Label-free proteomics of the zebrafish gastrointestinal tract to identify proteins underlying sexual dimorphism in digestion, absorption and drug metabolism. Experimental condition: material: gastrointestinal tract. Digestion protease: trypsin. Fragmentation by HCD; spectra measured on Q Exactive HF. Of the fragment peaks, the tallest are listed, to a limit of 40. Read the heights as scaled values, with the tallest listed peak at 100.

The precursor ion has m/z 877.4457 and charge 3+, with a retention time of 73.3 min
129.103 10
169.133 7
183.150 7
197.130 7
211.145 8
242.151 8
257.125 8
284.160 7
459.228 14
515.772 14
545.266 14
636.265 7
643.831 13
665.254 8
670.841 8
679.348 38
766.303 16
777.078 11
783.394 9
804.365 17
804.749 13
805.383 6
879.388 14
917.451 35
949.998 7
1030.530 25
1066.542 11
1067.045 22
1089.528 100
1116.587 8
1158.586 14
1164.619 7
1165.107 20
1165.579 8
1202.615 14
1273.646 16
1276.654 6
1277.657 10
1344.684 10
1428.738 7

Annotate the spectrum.
y1-H2O (129.103); int(LP-CO) (183.150); int(LP) (211.145); int(LQ) (242.151); int(QQ) (257.125); b9++ (459.228); b10++ (515.772); y9++ (545.266); b6 (636.265); b12++ (643.831); y5 (665.254); b13-NH3++ (670.841); b13++ (679.348); y6 (766.303); b8 (804.365); y7 (879.388); b9 (917.451); b10 (1030.530); y9 (1089.528); b11 (1158.586); y10 (1202.615); y11 (1273.646); y12 (1344.684); b14 (1428.738)

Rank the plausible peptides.
HNAPDTPALLQQAALPLLTNEDC[Carbamidomethyl]K, probability 99%

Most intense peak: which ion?
Peak at m/z 1089.528, assigned y9: the last 9 residues (PLLTNEDCK), charge 1+.

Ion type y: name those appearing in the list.
y5, y6, y7, y9, y10, y11 and y12.

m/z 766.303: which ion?
m/z 766.303, ion y6, the last 6 residues (TNEDCK), charge 1+.